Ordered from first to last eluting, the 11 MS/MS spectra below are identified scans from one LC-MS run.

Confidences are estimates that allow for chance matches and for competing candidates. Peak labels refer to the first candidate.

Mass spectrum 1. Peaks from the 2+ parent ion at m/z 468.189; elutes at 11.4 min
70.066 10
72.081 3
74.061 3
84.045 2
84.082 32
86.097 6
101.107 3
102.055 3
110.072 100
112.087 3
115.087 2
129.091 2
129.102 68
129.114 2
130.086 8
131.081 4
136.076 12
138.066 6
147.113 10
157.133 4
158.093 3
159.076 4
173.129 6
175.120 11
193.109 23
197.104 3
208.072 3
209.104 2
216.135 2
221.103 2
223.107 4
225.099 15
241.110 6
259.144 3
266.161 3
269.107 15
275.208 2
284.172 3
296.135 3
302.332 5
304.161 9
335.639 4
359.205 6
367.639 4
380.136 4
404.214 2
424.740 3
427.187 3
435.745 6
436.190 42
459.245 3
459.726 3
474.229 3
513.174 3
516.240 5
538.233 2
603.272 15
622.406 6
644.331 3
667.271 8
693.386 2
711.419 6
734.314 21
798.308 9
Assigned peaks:
175.12 y(1) +R
538.23 y(4) +DM[Oxidation]T
667.27 y(5) +E
798.31 y(6) +M
269.11 b(2) +HM
513.17 b(4) +ED
158.09 y(1)-17
259.14 y(2)-17
359.21 y(3)-64
474.23 y(4)-64
603.27 y(5)-64
734.31 y(6)-64
380.14 b(3)-18
241.11 a(2)
436.19 precursor-64^2+
74.06 imm(T)
84.05 imm(E-18)
102.06 imm(E)
110.07 imm(H)
112.09 imm(R-17)
129.11 imm(R)
Interpretation: HMEDM[Oxidation]TR 0.99
Explained intensity: 46%
Protein: Inosine-uridine nucleoside N-ribohydrolase (QR46_3645, A0A132NQQ3)
Position in protein: 282-288
Precursor neutral mass: 934.363 Da
Order not shown by the fragments: M5-T6

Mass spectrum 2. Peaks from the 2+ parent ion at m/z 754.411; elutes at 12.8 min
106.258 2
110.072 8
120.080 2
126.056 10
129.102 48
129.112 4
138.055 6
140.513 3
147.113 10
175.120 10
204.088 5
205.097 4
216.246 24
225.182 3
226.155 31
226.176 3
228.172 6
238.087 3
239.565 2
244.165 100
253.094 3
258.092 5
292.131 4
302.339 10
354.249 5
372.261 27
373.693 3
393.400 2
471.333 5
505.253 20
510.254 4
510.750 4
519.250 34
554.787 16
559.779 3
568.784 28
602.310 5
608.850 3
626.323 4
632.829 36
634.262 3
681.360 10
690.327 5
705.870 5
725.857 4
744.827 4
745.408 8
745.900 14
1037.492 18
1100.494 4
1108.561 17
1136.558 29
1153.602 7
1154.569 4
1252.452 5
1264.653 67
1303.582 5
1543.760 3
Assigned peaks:
147.11 y(1) +K
244.17 y(2) +P
372.26 y(3) +K
471.33 y(4) +V
608.85 y(11)^2+
205.10 b(2) +FG
292.13 b(3) +S
602.31 b(6) +PGR
1037.49 b(10)
519.25 b(10)^2+
1136.56 b(11) +V
568.78 b(11)^2+
1264.65 b(12) +K
632.83 b(12)^2+
681.36 b(13)^2+ +P
129.10 y(1)-18
226.16 y(2)-18
354.25 y(3)-18
559.78 b(11)-18^2+
1108.56 a(11)
745.41 precursor-18^2+
745.90 precursor-17^2+
228.17 VK internal
110.07 imm(H)
120.08 imm(F)
129.11 imm(R)
Interpretation: FGSPGRPNSHVKPK 0.99
Explained intensity: 73%
Protein: LSU ribosomal protein L18E (QR46_4298, A0A132NNS1)
Position in protein: 151-164
Precursor neutral mass: 1506.807 Da
Order not shown by the fragments: F1-G2, P4-R6, P7-H10

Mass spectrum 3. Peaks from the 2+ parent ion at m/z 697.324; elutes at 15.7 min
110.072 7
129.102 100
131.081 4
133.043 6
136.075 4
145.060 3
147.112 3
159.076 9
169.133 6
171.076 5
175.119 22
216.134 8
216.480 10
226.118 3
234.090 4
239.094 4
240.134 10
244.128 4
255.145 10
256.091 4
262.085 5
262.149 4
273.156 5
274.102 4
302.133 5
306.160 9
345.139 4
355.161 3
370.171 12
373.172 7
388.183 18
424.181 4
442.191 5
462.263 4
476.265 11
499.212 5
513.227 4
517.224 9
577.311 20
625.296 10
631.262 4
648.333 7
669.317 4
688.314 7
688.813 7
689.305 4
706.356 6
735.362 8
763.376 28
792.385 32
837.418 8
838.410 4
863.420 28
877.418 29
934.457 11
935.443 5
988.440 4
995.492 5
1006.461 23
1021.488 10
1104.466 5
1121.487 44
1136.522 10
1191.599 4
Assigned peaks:
175.12 y(1) +R
306.16 y(2) +M
476.27 y(4) +GL
577.31 y(5) +T
706.36 y(6) +E
763.38 y(7) +G
877.42 y(8) +N
1006.46 y(9) +E
1121.49 y(10) +D
625.30 y(11)^2+ +K
145.06 b(2) +GS
273.16 b(3) +K
388.18 b(4) +D
517.22 b(5) +E
631.26 b(6) +N
1104.47 y(10)-17
255.15 b(3)-18
370.17 b(4)-18
499.21 b(5)-18
688.31 precursor-18^2+
688.81 precursor-17^2+
131.08 TG-28 internal
159.08 TG internal
216.13 SK internal
244.13 KD internal
345.14 GETG internal
355.16 KDE-18 internal
373.17 KDE internal
Interpretation: GSKDENGETGLMR 0.99
Explained intensity: 48%
Precursor neutral mass: 1392.633 Da
Order not shown by the fragments: G1-S2, G10-L11

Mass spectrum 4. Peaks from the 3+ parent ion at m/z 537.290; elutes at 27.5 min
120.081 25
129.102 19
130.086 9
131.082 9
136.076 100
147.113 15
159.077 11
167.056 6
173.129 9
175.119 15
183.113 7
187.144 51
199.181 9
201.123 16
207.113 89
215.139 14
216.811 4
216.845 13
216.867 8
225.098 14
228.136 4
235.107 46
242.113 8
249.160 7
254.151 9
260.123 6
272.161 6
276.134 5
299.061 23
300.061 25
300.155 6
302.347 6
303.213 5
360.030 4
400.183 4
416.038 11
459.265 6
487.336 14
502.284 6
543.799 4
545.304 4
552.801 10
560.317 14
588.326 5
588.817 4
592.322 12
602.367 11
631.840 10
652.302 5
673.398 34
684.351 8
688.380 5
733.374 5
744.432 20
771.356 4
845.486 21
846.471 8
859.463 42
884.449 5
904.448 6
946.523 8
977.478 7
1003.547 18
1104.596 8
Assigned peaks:
147.11 y(1) +K
303.21 y(2) +R
487.34 y(4) +AI
602.37 y(5) +D
673.40 y(6) +A
744.43 y(7) +A
845.49 y(8) +T
946.52 y(9) +T
1003.55 y(10) +G
502.28 y(10)^2+
1104.60 y(11) +T
552.80 y(11)^2+
588.33 y(12)^2+ +A
631.84 y(13)^2+ +S
688.38 y(14)^2+ +L
235.11 b(2) +AY
129.10 y(1)-18
130.09 y(1)-17
543.80 y(11)-18^2+
207.11 a(2)
131.08 SA-28 internal
159.08 SA internal
173.13 LS-28 internal
183.11 LS-18 internal
201.12 LS internal
242.11 SAT-18 internal
254.15 LSA-18 internal
260.12 SAT internal
272.16 LSA internal
300.16 DAI internal
136.08 imm(Y)
Interpretation: AYLSATGTTAADAIRK 0.99
Explained intensity: 59%
Protein: Alpha-6 giardin (QR46_1875, A0A132NVM7)
Position in protein: 62-77
Precursor neutral mass: 1608.848 Da
Order not shown by the fragments: A1-Y2, A13-I14

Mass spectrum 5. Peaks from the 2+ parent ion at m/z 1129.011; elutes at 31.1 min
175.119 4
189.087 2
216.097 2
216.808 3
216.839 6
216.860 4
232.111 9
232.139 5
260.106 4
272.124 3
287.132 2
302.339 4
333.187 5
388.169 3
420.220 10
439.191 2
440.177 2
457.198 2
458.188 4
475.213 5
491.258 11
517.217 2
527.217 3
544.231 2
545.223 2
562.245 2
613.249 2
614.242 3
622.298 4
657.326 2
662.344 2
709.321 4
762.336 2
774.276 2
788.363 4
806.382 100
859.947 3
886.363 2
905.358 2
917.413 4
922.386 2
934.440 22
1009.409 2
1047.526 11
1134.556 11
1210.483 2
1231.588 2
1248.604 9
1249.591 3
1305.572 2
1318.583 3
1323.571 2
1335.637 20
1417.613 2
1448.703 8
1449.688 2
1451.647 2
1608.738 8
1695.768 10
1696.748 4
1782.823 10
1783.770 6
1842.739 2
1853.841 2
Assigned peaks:
175.12 y(1) +R
232.14 y(2) +G
333.19 y(3) +T
420.22 y(4) +S
491.26 y(5) +A
622.30 y(6) +M
709.32 y(7) +S
806.38 y(8) +P
934.44 y(9) +Q
1047.53 y(10) +L
1134.56 y(11) +S
1248.60 y(12) +N
1335.64 y(13) +S
1448.70 y(14) +L
1608.74 y(15) +C[Carbamidomethyl]
1695.77 y(16) +S
1782.82 y(17) +S
1853.84 y(18) +A
189.09 b(2) +ST
475.21 b(5) +TNA
562.25 b(6) +S
922.39 b(9) +SC[Carbamidomethyl]L
1009.41 b(10) +S
1210.48 b(12) +NS
1323.57 b(13) +L
1451.65 b(14) +Q
788.36 y(8)-18
917.41 y(9)-17
1231.59 y(12)-17
1318.58 y(13)-17
272.12 b(3)-18
457.20 b(5)-18
458.19 b(5)-17
544.23 b(6)-18
545.22 b(6)-17
905.36 b(9)-17
1305.57 b(13)-18
216.10 TN internal
287.13 TNA internal
Interpretation: STTNASSC[Carbamidomethyl]LSNSLQPSMASTGR 0.99
Explained intensity: 79%
Precursor neutral mass: 2256.007 Da
Order not shown by the fragments: S1-T2, T3-N4

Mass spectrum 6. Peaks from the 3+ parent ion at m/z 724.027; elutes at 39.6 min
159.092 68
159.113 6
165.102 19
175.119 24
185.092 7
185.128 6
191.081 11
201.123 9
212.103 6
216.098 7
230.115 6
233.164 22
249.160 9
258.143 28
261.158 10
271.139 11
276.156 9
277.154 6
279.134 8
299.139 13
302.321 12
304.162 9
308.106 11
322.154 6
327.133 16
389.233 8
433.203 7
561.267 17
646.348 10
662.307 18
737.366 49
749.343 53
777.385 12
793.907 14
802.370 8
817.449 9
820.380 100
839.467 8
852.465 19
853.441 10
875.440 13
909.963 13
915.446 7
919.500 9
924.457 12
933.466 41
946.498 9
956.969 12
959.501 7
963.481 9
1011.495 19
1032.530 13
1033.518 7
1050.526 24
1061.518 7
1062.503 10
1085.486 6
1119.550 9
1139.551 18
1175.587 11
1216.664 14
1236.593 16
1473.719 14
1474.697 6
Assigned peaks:
276.16 y(2) +EK
389.23 y(3) +I
959.50 y(8)
1473.72 y(12)
737.37 y(12)^2+
793.91 y(13)^2+ +L
875.44 y(14)^2+ +Y
956.97 y(15)^2+ +Y
258.14 b(3) +SGI
1033.52 y(17)-17^2+
Interpretation: SGIYYLPC[Carbamidomethyl]EKDDVQIIEK 0.90
Explained intensity: 16%
Precursor neutral mass: 2169.059 Da
Order not shown by the fragments: S1-I3, P7-K10, D11-I15, E17-K18
Likely co-fragmented peptide: KPYPAVSYGSWLASTQEER, 3+, precursor 723.69. Ions: y(1) 175.12, y(2) 304.16, y(3) 433.20, y(5) 662.31, y(6) 749.34, y(7) 820.38, y(8) 933.47, b(10) 1050.53

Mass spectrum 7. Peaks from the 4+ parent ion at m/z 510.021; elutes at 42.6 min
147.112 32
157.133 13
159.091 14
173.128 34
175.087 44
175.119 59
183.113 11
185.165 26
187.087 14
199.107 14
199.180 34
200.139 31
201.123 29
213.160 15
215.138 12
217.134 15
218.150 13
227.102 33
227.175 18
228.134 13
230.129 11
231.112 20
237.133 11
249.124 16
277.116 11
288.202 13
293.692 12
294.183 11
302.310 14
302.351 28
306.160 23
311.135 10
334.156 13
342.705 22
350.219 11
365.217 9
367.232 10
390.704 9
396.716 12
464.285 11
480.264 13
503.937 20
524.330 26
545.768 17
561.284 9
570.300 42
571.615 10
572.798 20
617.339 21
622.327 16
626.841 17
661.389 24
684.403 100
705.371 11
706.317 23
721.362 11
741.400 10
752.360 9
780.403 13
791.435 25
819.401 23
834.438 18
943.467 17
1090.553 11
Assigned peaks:
147.11 y(1) +K
294.18 y(2) +F
617.34 y(5) +HSV
780.40 y(6) +Y
390.70 y(6)^2+
943.47 y(7) +Y
545.77 y(8)^2+ +F
752.36 y(12)^2+
227.18 b(2) +IL
834.44 b(8)
199.18 a(2)
Interpretation: ILVHANEGLFYYHSVFK 0.99
Explained intensity: 16%
Precursor neutral mass: 2036.055 Da
Order not shown by the fragments: V3-A5, N6-G8, H13-V15

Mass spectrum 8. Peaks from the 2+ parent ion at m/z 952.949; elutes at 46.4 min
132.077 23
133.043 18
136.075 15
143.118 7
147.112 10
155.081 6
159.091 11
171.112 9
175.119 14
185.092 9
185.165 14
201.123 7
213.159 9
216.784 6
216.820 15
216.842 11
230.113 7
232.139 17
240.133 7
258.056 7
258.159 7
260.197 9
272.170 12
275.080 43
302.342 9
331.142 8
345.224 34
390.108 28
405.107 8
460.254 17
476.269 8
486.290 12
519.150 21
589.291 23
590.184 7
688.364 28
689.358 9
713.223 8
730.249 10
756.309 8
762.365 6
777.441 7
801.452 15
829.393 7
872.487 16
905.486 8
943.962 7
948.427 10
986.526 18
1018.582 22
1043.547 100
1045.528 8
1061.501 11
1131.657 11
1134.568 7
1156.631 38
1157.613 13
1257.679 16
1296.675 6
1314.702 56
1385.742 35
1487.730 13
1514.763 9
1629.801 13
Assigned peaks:
175.12 y(1) +R
232.14 y(2) +G
345.22 y(3) +L
460.25 y(4) +D
589.29 y(5) +E
688.36 y(6) +V
801.45 y(7) +I
872.49 y(8) +A
986.53 y(9) +N
1043.55 y(10) +G
1156.63 y(11) +I
1257.68 y(12) +T
1314.70 y(13) +G
1385.74 y(14) +A
1514.76 y(15) +E
1629.80 y(16) +D
275.08 b(2) +NC[Carbamidomethyl]
390.11 b(3) +D
519.15 b(4) +E
590.18 b(5) +A
1296.68 y(13)-18
258.06 b(2)-17
730.25 b(7)-18
143.12 IG-28 internal
171.11 IG internal
185.17 IV-28 internal
213.16 IV internal
230.11 AGT internal
405.11 C[Carbamidomethyl]DE internal
133.04 imm(C(cam))
Interpretation: NC[Carbamidomethyl]DEAGTIGNAIVEDLGR picked at isotope +1 0.90
Explained intensity: 66%
Precursor neutral mass: 1903.883 Da (M+1 peak)
Order not shown by the fragments: N1-C2

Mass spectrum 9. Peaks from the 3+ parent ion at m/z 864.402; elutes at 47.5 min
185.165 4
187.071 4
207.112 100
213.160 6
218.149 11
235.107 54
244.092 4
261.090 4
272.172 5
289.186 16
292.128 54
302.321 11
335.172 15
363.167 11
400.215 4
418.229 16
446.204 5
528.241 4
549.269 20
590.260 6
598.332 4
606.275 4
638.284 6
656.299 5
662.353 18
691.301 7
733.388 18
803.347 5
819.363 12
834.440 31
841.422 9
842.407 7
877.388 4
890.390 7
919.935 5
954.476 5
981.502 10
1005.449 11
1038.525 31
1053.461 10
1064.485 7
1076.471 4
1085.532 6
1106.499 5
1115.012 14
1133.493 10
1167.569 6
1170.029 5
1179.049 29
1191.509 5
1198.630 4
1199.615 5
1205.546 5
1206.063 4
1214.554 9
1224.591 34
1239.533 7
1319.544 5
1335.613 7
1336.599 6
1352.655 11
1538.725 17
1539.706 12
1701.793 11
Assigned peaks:
218.15 y(2) +AK
289.19 y(3) +A
418.23 y(4) +E
549.27 y(5) +M
662.35 y(6) +L
733.39 y(7) +A
834.44 y(8) +T
981.50 y(9) +F
1038.53 y(10) +G
1167.57 y(11) +E
1224.59 y(12) +G
1352.66 y(13) +Q
1538.73 y(14) +W
1701.79 y(15) +Y
919.94 y(16)^2+ +H
1064.49 y(19)^2+ +TTS
1115.01 y(20)^2+ +T
1179.05 y(22)^2+ +GA
1214.55 y(23)^2+ +A
235.11 b(2) +YA
292.13 b(3) +G
363.17 b(4) +A
890.39 b(9)
1053.46 b(10) +Y
1239.53 b(11) +W
400.22 y(4)-18
1335.61 y(13)-17
1005.45 y(18)-17^2+
1106.50 y(20)-17^2+
1170.03 y(22)-18^2+
1205.55 y(23)-18^2+
446.20 b(5)-18
207.11 a(2)
335.17 a(4)
187.07 GE internal
244.09 GEG internal
261.09 ME internal
Interpretation: YAGATTTSHYWQGEGFTALMEAAK 0.99
Explained intensity: 79%
Precursor neutral mass: 2590.184 Da
Order not shown by the fragments: T6-S8, A23-K24

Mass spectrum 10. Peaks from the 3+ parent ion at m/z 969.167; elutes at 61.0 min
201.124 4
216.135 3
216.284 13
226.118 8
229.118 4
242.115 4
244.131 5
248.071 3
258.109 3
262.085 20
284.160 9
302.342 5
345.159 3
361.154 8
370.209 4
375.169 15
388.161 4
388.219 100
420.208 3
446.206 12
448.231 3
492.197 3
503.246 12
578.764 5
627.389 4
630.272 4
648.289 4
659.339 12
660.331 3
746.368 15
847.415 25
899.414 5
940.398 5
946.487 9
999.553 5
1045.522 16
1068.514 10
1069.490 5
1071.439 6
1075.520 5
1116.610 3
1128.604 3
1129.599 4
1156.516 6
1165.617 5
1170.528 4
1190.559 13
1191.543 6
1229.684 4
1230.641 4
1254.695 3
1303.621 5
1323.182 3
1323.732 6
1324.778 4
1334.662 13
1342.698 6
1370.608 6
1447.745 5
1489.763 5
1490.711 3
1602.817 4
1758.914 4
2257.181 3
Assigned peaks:
388.22 y(4)
503.25 y(5) +D
659.34 y(7) +GV
746.37 y(8) +S
847.42 y(9) +T
946.49 y(10) +V
1075.52 y(11) +E
1190.56 y(12) +D
1303.62 y(13) +L
1129.60 y(22)^2+
1230.64 y(24)^2+ +MA
262.09 b(2) +TC[Carbamidomethyl]
375.17 b(3) +L
446.21 b(4) +A
648.29 b(6) +MA
1045.52 b(10)
1342.70 b(13) +PSL
1489.76 b(14) +F
216.14 y(2)-18
370.21 y(4)-18
630.27 b(6)-18
201.12 SL internal
226.12 SGV-18 internal
229.12 LD internal
242.12 PGS internal
244.13 SGV internal
345.16 C[Carbamidomethyl]LA internal
Interpretation: TC[Carbamidomethyl]LAMALAGRPSLFLLDEVTSGVDPGSK 0.99
Explained intensity: 62%
Precursor neutral mass: 2904.479 Da
Order not shown by the fragments: T1-C2, M5-A6, L7-R10, P11-L13, G22-V23, P25-K28

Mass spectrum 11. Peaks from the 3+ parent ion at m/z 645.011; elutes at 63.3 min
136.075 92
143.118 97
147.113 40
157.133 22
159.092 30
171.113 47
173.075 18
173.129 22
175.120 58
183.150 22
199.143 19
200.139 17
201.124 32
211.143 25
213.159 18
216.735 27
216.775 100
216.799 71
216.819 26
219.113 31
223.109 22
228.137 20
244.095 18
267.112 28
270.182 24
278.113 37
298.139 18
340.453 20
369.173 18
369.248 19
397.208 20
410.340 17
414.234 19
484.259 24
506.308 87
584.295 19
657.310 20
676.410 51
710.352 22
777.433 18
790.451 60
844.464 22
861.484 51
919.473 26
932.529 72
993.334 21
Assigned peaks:
175.12 y(1) +R
506.31 y(4) +FAL
676.41 y(6) +GI
790.45 y(7) +N
861.48 y(8) +A
932.53 y(9) +A
171.11 b(2) +GI
844.46 y(8)-17
143.12 a(2)
Interpretation: GIDGVSLDMLAANGIFALR 0.90
Explained intensity: 34%
Precursor neutral mass: 1932.011 Da
Order not shown by the fragments: G1-I2, D3-L10, G14-I15, F16-L18

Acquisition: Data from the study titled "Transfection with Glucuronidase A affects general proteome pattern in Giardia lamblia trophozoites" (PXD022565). Taxonomy: Giardia duodenalis assemblage B. Sample conditions: strain: WBC6; material: trophozoites; genotype: wild type (untransfected); medium: modified TYI-S-33. The digestion used trypsin. The instrument in this experiment was Q Exactive HF; ions were fragmented by HCD.